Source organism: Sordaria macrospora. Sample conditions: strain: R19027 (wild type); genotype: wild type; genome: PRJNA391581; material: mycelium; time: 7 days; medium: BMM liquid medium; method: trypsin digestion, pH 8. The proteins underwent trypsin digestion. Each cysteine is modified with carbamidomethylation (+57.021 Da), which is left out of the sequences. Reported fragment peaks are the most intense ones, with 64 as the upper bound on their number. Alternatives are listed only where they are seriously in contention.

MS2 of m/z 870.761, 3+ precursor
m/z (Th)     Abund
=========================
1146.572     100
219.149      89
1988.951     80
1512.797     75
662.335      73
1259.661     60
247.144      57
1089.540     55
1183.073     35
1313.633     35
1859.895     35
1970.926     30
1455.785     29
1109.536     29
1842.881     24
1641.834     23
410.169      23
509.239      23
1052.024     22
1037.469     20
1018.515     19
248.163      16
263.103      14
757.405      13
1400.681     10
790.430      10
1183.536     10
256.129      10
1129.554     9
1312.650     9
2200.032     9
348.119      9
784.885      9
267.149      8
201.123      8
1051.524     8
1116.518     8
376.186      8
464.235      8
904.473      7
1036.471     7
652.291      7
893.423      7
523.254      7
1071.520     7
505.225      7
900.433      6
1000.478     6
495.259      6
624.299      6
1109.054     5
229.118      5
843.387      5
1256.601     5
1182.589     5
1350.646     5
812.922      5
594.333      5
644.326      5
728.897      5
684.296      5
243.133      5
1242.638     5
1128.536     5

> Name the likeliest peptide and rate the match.
VFFDIEW[+31.9898]EGPVLGANNKPTSETK - 90%

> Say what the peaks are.
248.163: y2, 464.235: y4, 662.335: y6, 790.430: y7, 904.473: y8, 1018.515: y9, 1146.572: y11, 1259.661: y12, 1455.785: y14, 1512.797: y15, 1641.834: y16, 1859.895: y17, 1988.951: y18, 1051.524: y19^2+, 247.144: b2, 509.239: b4, 644.326: y6-18, 1129.554: y11-17, 1242.638: y12-17, 1842.881: y17-17, 1970.926: y18-18, 2200.032: y20-17, 219.149: a2, 201.123: internal-DI-28, 229.118: internal-DI, 243.133: internal-IE, 263.103: internal-FD, 348.119: internal-EW[+31.9898], 376.186: internal-FDI, 410.169: internal-FFD, 505.225: internal-FDIE, 523.254: internal-FFDI